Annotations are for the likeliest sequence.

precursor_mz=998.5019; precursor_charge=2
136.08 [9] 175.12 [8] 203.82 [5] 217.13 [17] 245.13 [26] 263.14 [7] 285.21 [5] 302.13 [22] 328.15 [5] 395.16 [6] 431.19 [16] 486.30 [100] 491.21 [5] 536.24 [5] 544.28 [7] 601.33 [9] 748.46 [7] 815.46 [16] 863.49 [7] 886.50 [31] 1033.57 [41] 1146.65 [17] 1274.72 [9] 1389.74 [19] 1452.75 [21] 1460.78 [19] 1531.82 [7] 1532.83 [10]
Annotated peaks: y1 = 175.12, y4 = 486.30, y5 = 601.33, y7 = 815.46, y8 = 886.50, y9 = 1033.57, y10 = 1146.65, y11 = 1274.72, y12 = 1389.74, y13 = 1460.78, y14 = 1531.82, b3 = 302.13, b5 = 536.24, int VY = 263.14, Imm-Y = 136.08, y14 iso1 = 1532.83
Best hit: SDVYAADQLFATLDPTLR [very strong]
PTMs: none | Chemical formula: C89H138N22O30 | Mass error: -2.8 ppm

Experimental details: Peptides were generated by digestion with trypsin. Run on Q Exactive Plus, fragmented with HCD.